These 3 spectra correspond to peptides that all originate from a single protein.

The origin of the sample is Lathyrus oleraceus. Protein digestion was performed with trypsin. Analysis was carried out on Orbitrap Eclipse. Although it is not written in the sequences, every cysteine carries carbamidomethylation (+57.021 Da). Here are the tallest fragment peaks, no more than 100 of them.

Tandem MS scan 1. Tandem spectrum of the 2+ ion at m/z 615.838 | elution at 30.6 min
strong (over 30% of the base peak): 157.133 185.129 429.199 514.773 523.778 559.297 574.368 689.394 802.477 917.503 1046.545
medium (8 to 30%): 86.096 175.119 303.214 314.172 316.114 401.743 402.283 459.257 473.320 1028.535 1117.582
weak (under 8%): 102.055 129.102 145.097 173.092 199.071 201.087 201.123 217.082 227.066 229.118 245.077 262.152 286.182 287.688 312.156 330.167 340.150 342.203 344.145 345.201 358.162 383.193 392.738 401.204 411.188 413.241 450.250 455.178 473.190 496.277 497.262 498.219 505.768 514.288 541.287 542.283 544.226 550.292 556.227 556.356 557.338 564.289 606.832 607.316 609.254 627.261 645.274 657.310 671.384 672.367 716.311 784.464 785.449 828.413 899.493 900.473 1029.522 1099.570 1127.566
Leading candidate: LAEDIDTAVKR
Confidence: near certain
Could also be: none
What each peak is: {"86.10": "imm L/I", "102.06": "imm E", "145.10": "internal-TA-CO", "157.13": "a2", "173.09": "internal-TA", "175.12": "y1", "185.13": "b2", "199.07": "internal-DT-H2O", "201.09": "internal-AE", "201.12": "internal-DI-CO", "217.08": "internal-DT", "227.07": "internal-ED-H2O", "229.12": "internal-DI", "245.08": "internal-ED", "287.69": "y5²⁺", "303.21": "y2", "312.16": "internal-IDT-H2O", "314.17": "b3", "316.11": "internal-AED", "330.17": "internal-IDT", "340.15": "internal-EDI-H2O", "344.15": "internal-DID", "345.20": "y6²⁺", "358.16": "internal-EDI", "392.74": "y7-H2O²⁺", "401.20": "a4", "401.74": "y7²⁺", "402.28": "y3", "411.19": "b4-H2O", "429.20": "b4", "450.25": "y8-H2O²⁺", "459.26": "y8²⁺", "473.19": "internal-EDID", "473.32": "y4", "514.29": "a5", "514.77": "y9-H2O²⁺", "523.78": "y9²⁺", "542.28": "b5", "550.29": "y10-H2O²⁺", "556.36": "y5-H2O", "557.34": "y5-NH3", "559.30": "y10²⁺", "574.37": "y5", "606.83": "p-H2O²⁺", "657.31": "b6", "671.38": "y6-H2O", "672.37": "y6-NH3", "689.39": "y6", "784.46": "y7-H2O", "785.45": "y7-NH3", "802.48": "y7", "899.49": "y8-H2O", "900.47": "y8-NH3", "917.50": "y8", "1028.54": "y9-H2O", "1029.52": "y9-NH3", "1046.55": "y9", "1099.57": "y10-H2O", "1117.58": "y10"}

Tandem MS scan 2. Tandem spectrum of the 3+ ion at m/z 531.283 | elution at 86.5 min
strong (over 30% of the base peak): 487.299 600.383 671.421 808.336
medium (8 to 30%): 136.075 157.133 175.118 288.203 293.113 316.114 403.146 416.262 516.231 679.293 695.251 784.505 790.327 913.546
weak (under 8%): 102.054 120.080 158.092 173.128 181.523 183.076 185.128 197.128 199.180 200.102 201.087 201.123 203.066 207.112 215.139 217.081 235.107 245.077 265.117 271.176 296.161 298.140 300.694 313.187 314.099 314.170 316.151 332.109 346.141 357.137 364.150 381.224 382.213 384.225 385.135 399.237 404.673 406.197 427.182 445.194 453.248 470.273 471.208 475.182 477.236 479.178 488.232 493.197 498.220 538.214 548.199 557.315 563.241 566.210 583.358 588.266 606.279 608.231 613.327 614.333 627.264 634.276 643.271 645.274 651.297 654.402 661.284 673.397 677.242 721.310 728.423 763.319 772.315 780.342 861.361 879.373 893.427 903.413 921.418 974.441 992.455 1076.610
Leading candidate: LSDEAYEIALAQIR
Confidence: near certain
Could also be: none
What each peak is: {"102.05": "imm E", "136.08": "imm Y", "157.13": "internal-IA-CO", "158.09": "y1-NH3", "173.13": "a2", "175.12": "y1", "183.08": "internal-EA-H2O", "185.13": "internal-IA", "200.10": "internal-AQ", "201.09": "internal-EA", "201.12": "b2", "203.07": "internal-SD", "207.11": "internal-AY-CO", "217.08": "internal-DE-CO", "235.11": "internal-AY", "245.08": "internal-DE", "265.12": "internal-YE-CO", "271.18": "y2-NH3", "288.20": "y2", "293.11": "internal-YE", "296.16": "internal-EIA-H2O", "298.14": "b3-H2O", "300.69": "y5²⁺", "313.19": "internal-LAQ", "314.10": "internal-SDE-H2O", "314.17": "internal-EIA", "316.11": "internal-DEA", "316.15": "b3", "332.11": "internal-SDE", "346.14": "internal-EAY-H2O", "364.15": "internal-EAY", "384.23": "internal-ALAQ", "399.24": "y3-NH3", "403.15": "internal-SDEA", "406.20": "internal-YEI", "416.26": "y3", "427.18": "b4-H2O", "445.19": "b4", "470.27": "y4-NH3", "477.24": "internal-AYEI", "479.18": "internal-DEAY", "487.30": "y4", "488.23": "a5", "498.22": "b5-H2O", "516.23": "b5", "583.36": "y5-NH3", "600.38": "y5", "651.30": "a6", "661.28": "b6-H2O", "671.42": "y6", "679.29": "b6", "780.34": "a7", "784.51": "y7", "790.33": "b7-H2O", "808.34": "b7", "893.43": "a8", "903.41": "b8-H2O", "913.55": "y8", "921.42": "b8", "974.44": "b9-H2O", "992.46": "b9", "1076.61": "y9"}

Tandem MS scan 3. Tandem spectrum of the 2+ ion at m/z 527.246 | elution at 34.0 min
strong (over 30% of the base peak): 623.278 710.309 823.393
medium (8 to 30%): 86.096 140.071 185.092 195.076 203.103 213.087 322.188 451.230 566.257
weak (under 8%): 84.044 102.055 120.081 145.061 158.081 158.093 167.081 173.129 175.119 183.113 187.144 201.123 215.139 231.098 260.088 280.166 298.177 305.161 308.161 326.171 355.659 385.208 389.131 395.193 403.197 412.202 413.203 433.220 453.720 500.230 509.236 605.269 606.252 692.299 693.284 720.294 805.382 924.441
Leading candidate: ETLSGDEFR
Confidence: near certain
Could also be: none
What each peak is: {"84.04": "imm E-H2O", "86.10": "imm L/I", "102.06": "a1", "120.08": "imm F", "145.06": "internal-SG", "158.09": "y1-NH3", "173.13": "internal-LS-CO", "175.12": "y1", "183.11": "internal-LS-H2O", "187.14": "internal-TL-CO", "201.12": "internal-LS", "203.10": "a2", "213.09": "b2-H2O", "215.14": "internal-TL", "231.10": "b2", "260.09": "internal-SGD", "305.16": "y2-NH3", "322.19": "y2", "326.17": "b3-H2O", "355.66": "y6²⁺", "389.13": "internal-SGDE", "403.20": "y7-H2O²⁺", "412.20": "y7²⁺", "413.20": "b4-H2O", "433.22": "y3-H2O", "451.23": "y3", "453.72": "y8-H2O²⁺", "566.26": "y4", "605.27": "y5-H2O", "606.25": "y5-NH3", "623.28": "y5", "692.30": "y6-H2O", "693.28": "y6-NH3", "710.31": "y6", "805.38": "y7-H2O", "823.39": "y7", "924.44": "y8"}

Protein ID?
ATP-dependent zinc metalloprotease FTSH 2 (KIW84_072256, A0A9D4ZU44, Pisum sativum).

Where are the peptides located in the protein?
LAEDIDTAVKR (621-631), LSDEAYEIALAQIR (632-645), ETLSGDEFR (662-670).

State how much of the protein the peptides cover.
The peptides cover 34 of the 695 residues, i.e. 5%.